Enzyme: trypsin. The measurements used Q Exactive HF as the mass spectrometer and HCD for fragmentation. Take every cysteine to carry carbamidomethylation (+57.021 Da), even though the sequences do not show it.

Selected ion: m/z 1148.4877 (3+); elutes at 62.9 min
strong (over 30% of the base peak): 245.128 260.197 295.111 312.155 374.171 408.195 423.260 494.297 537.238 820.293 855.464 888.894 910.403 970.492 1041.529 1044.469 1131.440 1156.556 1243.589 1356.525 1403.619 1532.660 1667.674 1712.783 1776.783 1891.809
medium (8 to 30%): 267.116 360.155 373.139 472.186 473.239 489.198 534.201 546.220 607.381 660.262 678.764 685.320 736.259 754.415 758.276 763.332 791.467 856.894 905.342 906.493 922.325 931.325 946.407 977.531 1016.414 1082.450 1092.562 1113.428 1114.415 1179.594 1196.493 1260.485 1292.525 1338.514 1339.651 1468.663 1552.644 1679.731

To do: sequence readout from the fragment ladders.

For the precursor at m/z 1148.4877 in charge state 3+, the neutral mass is 3442.441 Da.

y ladder as read from the C-terminus, with water plus a proton (19.018) as the base:
y2 260.197: +241.179 = a gap, perhaps K + L/I
y3 423.260: +163.063 = Y
y4 494.297: +71.037 = A
y5 607.381: +113.084 = L/I
y6 754.415: +147.034 = M(+15.99)
y7 855.464: +101.049 = T
y8 970.492: +115.028 = D
y9 1041.529: +71.037 = A
y10 1156.556: +115.027 = D
y11 1243.589: +87.033 = S
y12 1403.619: +160.030 = C(+57.02)
y13 1532.660: +129.041 = E
y14 1679.731: +147.071 = F
y15 1776.783: +97.052 = P
y16 1891.809: +115.026 = D
Difference between MH+ and the last y ion: 1551.64 = a stretch of undetermined residues

Reading from the N-terminal end, the b series starts at a proton (1.007):
b2 295.111: +294.104 = a gap, perhaps F + M(+15.99), or M + Y
b3 408.195: +113.084 = L/I
b4 537.238: +129.043 = E
b6 763.332: +226.094 = a gap, perhaps E + P
b7 910.403: +147.071 = F
b9 1082.450: +172.047 = a gap, perhaps D + G
b10 1196.493: +114.043 = N
b11 1356.525: +160.032 = C(+57.02)
b13 1552.644: +196.119 = a gap, perhaps P + V
b14 1667.674: +115.030 = D

So far the sequence reads <gap 294.104>LE<gap 226.094>F<gap 172.047>NC<gap 196.119>DPFECSDADTM[Oxidation]LAY<gap 241.179>, with masses in place of the unread parts. Leu and Ile weigh the same, so both are written L.

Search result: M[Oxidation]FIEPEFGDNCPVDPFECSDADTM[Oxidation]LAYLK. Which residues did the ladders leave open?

M[Oxidation]F accounts for the 294.104 gap (calc. 294.104).
PE accounts for the 226.094 gap (calc. 226.095).
GD accounts for the 172.047 gap (calc. 172.048).
PV accounts for the 196.119 gap (calc. 196.121).
LK accounts for the 241.179 gap (calc. 241.179).
The whole peptide comes to 3442.439 Da, against 3442.441 measured.

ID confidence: high, 99%
What each peak is: 245.128 internal-PF, 260.197 y2, 267.116 a2, 295.111 b2, 312.155 internal-PVD, 360.155 internal-DPF, 374.171 internal-PEF, 408.195 b3, 423.260 y3, 472.186 internal-CPVD, 473.239 b4-CH4SO, 489.198 internal-DPFE, 494.297 y4, 534.201 internal-PFEC, 537.238 b4, 546.220 internal-PEFGD, 607.381 y5, 660.262 internal-PEFGDN, 685.320 internal-PVDPFE, 736.259 internal-PFECSD, 754.415 y6, 763.332 b6, 791.467 y7-CH4SO, 855.464 y7, 856.894 y15-CH4SO 2+, 888.894 y15 2+, 906.493 y8-CH4SO, 910.403 b7, 946.407 y16 2+, 970.492 y8, 977.531 y9-CH4SO, 1041.529 y9, 1044.469 y18 2+, 1082.450 b9, 1092.562 y10-CH4SO, 1156.556 y10, 1179.594 y11-CH4SO, 1196.493 b10, 1243.589 y11, 1292.525 b11-CH4SO, 1338.514 b11-H2O, 1356.525 b11, 1403.619 y12, 1468.663 y13-CH4SO, 1532.660 y13, 1552.644 b13, 1667.674 b14, 1679.731 y14, 1712.783 y15-CH4SO, 1776.783 y15, 1891.809 y16